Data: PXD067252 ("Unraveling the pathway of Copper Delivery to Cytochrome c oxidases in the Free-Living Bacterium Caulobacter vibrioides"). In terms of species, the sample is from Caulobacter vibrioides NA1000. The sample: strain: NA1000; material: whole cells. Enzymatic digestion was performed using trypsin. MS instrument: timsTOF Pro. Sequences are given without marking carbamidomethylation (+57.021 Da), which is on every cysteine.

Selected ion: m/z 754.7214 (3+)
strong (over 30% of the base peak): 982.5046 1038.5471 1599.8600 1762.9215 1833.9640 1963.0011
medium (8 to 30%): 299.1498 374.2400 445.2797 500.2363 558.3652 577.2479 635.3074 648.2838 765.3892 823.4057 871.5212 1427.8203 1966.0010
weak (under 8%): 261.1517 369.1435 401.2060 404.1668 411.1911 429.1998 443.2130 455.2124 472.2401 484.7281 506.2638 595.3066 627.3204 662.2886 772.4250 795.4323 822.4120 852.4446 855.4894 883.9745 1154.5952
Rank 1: GELEAYGDELADKAEILALNK, probability 99%
Modifications: none; Chemical formula: C99H160N24O36; Calculated monoisotopic mass: 2261.1427 Da; Matched intensity: 70%; Protein: GTPase Obg/CgtA (cgtA, B8GYI7); Location: 261-281; Protein's organism: Caulobacter vibrioides; Observed mass: 2261.142 Da; Order not shown by the fragments: G1-E2, G7-D8, E9-K13, A14-I16, N20-K21
Interpreted peaks:
m/z 261.15: y2 +NK
m/z 374.24: y3 +L
m/z 445.28: y4 +A
m/z 558.37: y5 +L
m/z 871.52: y8 +AEI
m/z 1427.82: y13
m/z 1599.86: y15 +GD
m/z 1762.92: y16 +Y
m/z 1833.96: y17 +A
m/z 1963.00: y18 +E
m/z 1038.55: y19²⁺ +L
m/z 429.20: b4
m/z 500.24: b5 +A
m/z 411.19: b4-H2O
m/z 401.21: a4
m/z 472.24: a5
m/z 443.21: internal ELEA